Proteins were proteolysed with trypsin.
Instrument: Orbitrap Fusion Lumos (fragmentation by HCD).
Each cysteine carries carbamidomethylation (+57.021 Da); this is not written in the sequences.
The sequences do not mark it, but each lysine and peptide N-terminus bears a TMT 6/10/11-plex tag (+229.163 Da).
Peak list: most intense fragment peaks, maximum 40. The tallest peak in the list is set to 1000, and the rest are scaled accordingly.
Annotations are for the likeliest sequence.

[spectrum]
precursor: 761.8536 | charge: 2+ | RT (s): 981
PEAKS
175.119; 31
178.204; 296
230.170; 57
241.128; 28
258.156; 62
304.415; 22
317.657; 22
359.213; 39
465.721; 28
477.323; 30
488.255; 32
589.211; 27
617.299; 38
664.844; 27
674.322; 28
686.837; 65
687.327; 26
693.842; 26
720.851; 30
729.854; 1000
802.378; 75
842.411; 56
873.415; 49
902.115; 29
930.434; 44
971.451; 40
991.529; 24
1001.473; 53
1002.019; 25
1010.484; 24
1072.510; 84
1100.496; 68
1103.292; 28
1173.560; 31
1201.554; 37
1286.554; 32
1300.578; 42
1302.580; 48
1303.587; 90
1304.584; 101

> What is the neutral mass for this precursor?
From (m/z − 1.00728) × 2 we get 1521.693 Da.

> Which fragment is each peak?
729.854 precursor-CH4SO^2, 1072.510 b9, 802.378 b5, 1100.496 y11-CH4SO, 258.156 y2-CH4SO, 230.170 whole tag, 842.411 y9-CH4SO, 1001.473 b8, 873.415 b6, 930.434 b7, 971.451 y10-CH4SO, 359.213 b1, 617.299 b3, 1201.554 b10, 488.255 b2, 1173.560 a10, 175.119 y1, 674.322 b4

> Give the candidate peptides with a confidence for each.
1) EEEGQAGAAEM(+15.99)R (99%)

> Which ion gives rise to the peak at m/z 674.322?
The signal at m/z 674.322 is annotated b4: the first 4 residues (EEEG), charge 1+.

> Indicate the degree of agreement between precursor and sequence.
The calculated value is m/z 761.8539, and the resulting error is -0.4 ppm.

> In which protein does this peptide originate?
CDK5 regulatory subunit-associated protein 3 (Cdk5rap3, Q99LM2), residues 147 to 158.